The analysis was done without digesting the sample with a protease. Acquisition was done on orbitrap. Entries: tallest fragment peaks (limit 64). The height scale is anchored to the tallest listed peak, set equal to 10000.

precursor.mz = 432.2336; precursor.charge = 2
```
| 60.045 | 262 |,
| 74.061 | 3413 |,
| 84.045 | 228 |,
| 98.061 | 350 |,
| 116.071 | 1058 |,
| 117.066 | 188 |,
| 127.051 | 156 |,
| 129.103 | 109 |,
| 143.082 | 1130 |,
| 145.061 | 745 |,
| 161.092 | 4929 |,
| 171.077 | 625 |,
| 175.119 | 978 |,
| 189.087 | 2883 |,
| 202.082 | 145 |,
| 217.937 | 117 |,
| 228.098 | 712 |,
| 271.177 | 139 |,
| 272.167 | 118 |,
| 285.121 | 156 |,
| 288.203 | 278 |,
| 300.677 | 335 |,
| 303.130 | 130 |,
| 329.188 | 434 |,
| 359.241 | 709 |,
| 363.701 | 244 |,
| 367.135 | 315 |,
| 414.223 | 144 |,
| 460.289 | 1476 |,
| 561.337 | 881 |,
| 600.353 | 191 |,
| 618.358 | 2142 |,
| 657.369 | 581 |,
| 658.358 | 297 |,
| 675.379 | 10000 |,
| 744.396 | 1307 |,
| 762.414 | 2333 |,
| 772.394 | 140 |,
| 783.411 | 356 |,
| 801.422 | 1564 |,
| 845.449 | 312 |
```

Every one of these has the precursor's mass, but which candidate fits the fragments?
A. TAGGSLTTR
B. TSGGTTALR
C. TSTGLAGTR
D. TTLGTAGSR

Answer: B
Tally of matched b and y ions: 2 for A, 10 for B, 4 for C and 2 for D.

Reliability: very strong, 99%
Peak labels:
60.05 → S immonium
74.06 → a1
117.07 → internal SG-CO
127.05 → internal SG-H2O
145.06 → internal SG
161.09 → a2
171.08 → b2-H2O
175.12 → y1
189.09 → b2
202.08 → internal SGG
228.10 → b3-H2O
271.18 → y2-NH3
272.17 → y5-H2O^2
285.12 → b4-H2O
288.20 → y2
300.68 → y6-H2O^2
303.13 → b4
329.19 → y7-H2O^2
359.24 → y3
460.29 → y4
561.34 → y5
600.35 → y6-H2O
618.36 → y6
657.37 → y7-H2O
658.36 → y7-NH3
675.38 → y7
744.40 → y8-H2O
762.41 → y8